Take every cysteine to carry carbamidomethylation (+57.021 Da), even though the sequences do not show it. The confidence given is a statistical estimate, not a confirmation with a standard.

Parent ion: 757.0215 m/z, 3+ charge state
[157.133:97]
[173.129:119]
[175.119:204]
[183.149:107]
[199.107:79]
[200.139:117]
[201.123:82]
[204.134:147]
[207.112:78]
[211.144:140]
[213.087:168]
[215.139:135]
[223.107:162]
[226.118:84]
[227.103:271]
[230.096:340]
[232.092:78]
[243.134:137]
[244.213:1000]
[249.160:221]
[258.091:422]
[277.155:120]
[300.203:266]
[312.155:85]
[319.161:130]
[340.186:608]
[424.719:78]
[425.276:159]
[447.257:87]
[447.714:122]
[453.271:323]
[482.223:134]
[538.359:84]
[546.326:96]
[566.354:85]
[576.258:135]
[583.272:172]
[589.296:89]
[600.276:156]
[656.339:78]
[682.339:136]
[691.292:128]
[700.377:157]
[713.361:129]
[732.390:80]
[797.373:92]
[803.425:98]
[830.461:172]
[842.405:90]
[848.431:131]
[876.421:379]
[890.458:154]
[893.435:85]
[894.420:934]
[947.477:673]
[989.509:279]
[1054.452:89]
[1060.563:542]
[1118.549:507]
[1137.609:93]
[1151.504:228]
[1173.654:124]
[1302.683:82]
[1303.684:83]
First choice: YLIEHGYLEPCPDVTYN(+0.98)GK - 0.99
Modifications: deamidation on N17; Molecular formula: C103H149N23O33S; Monoisotopic mass: 2268.0409 Da; Mass error: +0.8 ppm; Intensity explained: 39%; Cleavages seen: 14 of 18; Precursor neutral mass: 2268.043 Da; Order taken from the database: Y1-L2, I3-H5, G18-K19
Annotation:
| m/z | ion |
|---|---|
| 204.13 | y2 |
| 249.16 | a2 |
| 277.16 | b2 |
| 312.16 | internal-PDV |
| 319.16 | y3 |
| 340.19 | internal-LEP |
| 447.71 | y8^2 |
| 482.22 | y4 |
| 576.26 | y10^2 |
| 583.27 | y5 |
| 656.34 | b5 |
| 682.34 | y6 |
| 691.29 | internal-PDVTYN(+0.98) |
| 713.36 | b6 |
| 797.37 | y7 |
| 848.43 | a7 |
| 876.42 | b7 |
| 894.42 | y8 |
| 989.51 | b8 |
| 1054.45 | y9 |
| 1118.55 | b9 |
| 1151.50 | y10 |

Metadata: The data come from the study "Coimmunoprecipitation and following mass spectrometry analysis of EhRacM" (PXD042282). The sample originates from Entamoeba histolytica HM-1:IMSS. Recorded for this sample: strain: HM-1:IMSS; material: trophozoites; genotype: empty vector (pEhEx-HA mock); treatment: DSP crosslinking; medium: BIS medium; extract: anti-HA co-immunoprecipitation eluate. Protease used: trypsin. Which instrument? Orbitrap Fusion Lumos.